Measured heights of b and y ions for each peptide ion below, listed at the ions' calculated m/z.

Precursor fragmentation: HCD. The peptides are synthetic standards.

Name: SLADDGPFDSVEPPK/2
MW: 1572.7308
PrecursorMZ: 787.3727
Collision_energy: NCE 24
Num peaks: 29
147.113 10 y1
201.123 460 b2
244.166 70 y2
272.160 170 b3
341.218 999 y3
387.187 100 b4
470.261 120 y4
502.214 140 b5
508.258 60 y9 2+
536.769 30 y10 2+
559.236 70 b6
569.329 20 y5
594.283 40 y11 2+
651.796 40 y12 2+
656.361 100 y6
687.315 310 y13 2+
743.857 30 y14 2+
771.388 90 y7
803.357 20 b8
918.384 30 b9
918.457 30 y8
1005.416 10 b10
1015.509 330 y9
1072.531 420 y10
1104.484 30 b11
1187.558 250 y11
1233.527 210 b12
1302.585 330 y12
1373.622 320 y13

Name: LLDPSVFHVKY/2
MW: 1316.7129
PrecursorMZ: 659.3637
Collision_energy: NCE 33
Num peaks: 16
182.081 120 y1
227.175 509 b2
310.176 280 y2
342.202 340 b3
409.245 70 y3
488.766 559 y8 2+
546.303 290 y4
625.356 20 b6
693.372 270 y5
772.424 30 b7
792.440 90 y6
879.472 220 y7
909.483 30 b8
976.525 999 y8
1091.552 470 y9
1204.636 70 y10

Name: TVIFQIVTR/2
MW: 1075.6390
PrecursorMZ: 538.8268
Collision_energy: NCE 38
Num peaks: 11
175.119 190 y1
201.123 559 b2
276.167 70 y2
314.207 70 b3
375.235 130 y3
488.319 250 y4
589.334 10 b5
616.378 420 y5
763.446 899 y6
876.530 999 y7
975.599 20 y8

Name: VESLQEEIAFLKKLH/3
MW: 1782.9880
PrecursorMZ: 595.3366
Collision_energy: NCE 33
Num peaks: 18
156.077 899 y1
229.118 999 b2
269.161 260 y2
316.150 300 b3
393.255 90 y6 2+
397.256 160 y3
525.351 280 y4
549.837 60 y9 2+
614.358 170 y10 2+
638.435 200 y5
678.388 110 y11 2+
734.930 110 y12 2+
778.446 320 y13 2+
785.503 170 y6
842.967 130 y14 2+
856.540 360 y7
969.624 110 y8
1227.710 130 y10

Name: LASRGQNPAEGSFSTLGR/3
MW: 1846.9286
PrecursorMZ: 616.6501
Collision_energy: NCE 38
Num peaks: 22
175.119 110 y1
185.128 60 b2
232.140 50 y2
345.224 50 y3
364.196 100 b7 2+
412.722 70 b8 2+
428.262 30 b4
446.272 110 y4
448.241 10 b9 2+
485.283 10 b5
533.304 280 y5
613.342 120 b6
680.373 160 y6
727.385 999 b7
767.405 130 y7
824.437 500 b8
832.411 30 y16 2+
867.930 30 y17 2+
895.474 70 b9
953.469 460 y9
1024.517 100 b10
1121.559 40 y11

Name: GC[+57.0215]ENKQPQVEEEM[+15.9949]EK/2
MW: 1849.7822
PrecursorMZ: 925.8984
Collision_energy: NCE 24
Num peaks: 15
218.059 30 b2
423.191 50 y3
461.145 70 b4
552.233 140 y4
589.240 230 b5
681.276 60 y5
717.298 919 b6
752.851 150 y12 2+
810.319 160 y6
817.372 40 y13 2+
852.846 50 b14 2+
909.387 60 y7
1041.478 200 b9
1134.498 999 y9
1262.557 240 y10

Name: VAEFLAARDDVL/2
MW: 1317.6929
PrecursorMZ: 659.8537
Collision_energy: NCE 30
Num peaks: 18
132.102 160 y1
171.113 689 b2
231.170 80 y2
300.155 559 b3
447.224 140 b4
544.772 80 b10 2+
560.308 70 b5
617.325 140 y5
631.345 80 b6
688.362 380 y6
759.400 999 y7
858.483 60 b8
872.484 599 y8
1019.552 509 y9
1088.537 410 b10
1148.595 310 y10
1187.605 110 b11
1219.632 150 y11